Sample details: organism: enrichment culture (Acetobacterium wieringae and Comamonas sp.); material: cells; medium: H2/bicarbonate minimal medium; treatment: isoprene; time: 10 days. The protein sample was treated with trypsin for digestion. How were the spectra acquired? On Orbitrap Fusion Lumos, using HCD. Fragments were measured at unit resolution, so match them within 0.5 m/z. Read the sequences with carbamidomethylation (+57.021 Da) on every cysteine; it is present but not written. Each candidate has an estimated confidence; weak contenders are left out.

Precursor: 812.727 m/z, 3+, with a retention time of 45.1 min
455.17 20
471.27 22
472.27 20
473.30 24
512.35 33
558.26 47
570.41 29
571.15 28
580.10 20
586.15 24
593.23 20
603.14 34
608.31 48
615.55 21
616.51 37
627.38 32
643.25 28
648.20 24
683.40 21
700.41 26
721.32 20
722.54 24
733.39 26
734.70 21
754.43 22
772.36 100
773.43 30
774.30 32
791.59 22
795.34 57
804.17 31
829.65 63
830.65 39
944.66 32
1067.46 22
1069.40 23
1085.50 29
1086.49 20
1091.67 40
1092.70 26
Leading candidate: GMEHGMEPTDM[Oxidation]LFDPLFLVIK
Reliability: 98%
Elemental formula: C110H170N24O32S3; Monoisotopic mass: 2435.1575 Da; Backbone bonds with an ion: 9 of 20; Residues whose order the peaks leave open: G1-H4, P8-D10, P15-K21
Annotated peaks:
- b4+, 455.17
- b5+, 512.35
- y10++, 603.14
- b6+, 643.25
- b7-H2O+, 754.43
- b7+, 772.36
- b7+ iso1, 773.43
- b14-H2O++, 795.34
- b14++, 804.17
- y7+, 829.65
- y7+ iso1, 830.65
- y8+, 944.66
- b10-H2O+, 1067.46
- b10+, 1085.50
- b10+ iso1, 1086.49
- y9+, 1091.67
- y9+ iso1, 1092.70